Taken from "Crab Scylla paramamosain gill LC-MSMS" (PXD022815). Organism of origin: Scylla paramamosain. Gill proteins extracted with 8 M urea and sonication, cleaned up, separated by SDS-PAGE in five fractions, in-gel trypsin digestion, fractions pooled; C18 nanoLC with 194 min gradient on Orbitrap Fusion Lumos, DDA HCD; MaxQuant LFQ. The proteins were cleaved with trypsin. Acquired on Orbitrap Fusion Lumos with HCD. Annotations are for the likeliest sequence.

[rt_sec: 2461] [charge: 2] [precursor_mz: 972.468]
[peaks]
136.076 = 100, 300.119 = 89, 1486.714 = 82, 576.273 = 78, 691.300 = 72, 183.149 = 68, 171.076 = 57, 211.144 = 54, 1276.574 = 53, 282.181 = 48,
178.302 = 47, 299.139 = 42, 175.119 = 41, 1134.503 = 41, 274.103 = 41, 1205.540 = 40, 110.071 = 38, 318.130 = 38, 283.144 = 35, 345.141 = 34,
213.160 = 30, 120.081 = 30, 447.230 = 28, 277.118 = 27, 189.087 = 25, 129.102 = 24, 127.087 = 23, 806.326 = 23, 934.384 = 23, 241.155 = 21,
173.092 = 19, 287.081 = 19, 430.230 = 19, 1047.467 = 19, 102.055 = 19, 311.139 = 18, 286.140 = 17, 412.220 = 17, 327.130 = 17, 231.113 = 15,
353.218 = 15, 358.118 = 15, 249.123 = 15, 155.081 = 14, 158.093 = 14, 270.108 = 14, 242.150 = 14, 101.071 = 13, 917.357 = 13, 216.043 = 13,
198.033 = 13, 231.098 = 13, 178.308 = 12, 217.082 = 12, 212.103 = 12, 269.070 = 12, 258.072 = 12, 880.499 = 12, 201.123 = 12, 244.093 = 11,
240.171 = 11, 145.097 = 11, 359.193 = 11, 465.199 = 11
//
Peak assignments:
imm Q: 101.07
imm E: 102.06
a2: 145.10
b2-H2O: 155.08
y1-NH3: 158.09
b2: 173.09
y1: 175.12
b3-H2O: 270.11
TDG internal: 274.10
PLA internal: 282.18
DGL internal: 286.14
b4-H2O: 327.13
b4: 345.14
PLAA internal: 353.22
y4: 447.23
y5: 576.27
y6: 691.30
y7: 806.33
y8-NH3: 917.36
y8: 934.38
y9: 1047.47
y10: 1134.50
y11: 1205.54
y12: 1276.57
y14: 1486.71
Peptide call: ATDGLPLAASLQDDEQSGR (confident)
Calculated monoisotopic mass: 1942.9232 Da; Share of listed intensity explained: 43%; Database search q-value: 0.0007; Source protein: Vesicle-trafficking protein SEC22b-B (O3P69_005347, A0AAW0UBY0); Position in protein: 10-28; Species: Scylla paramamosain; Precursor neutral mass: 1942.921 Da; Order not fixed by the main ion series: A1-T2, D3-G4, P6-L7, Q16-G18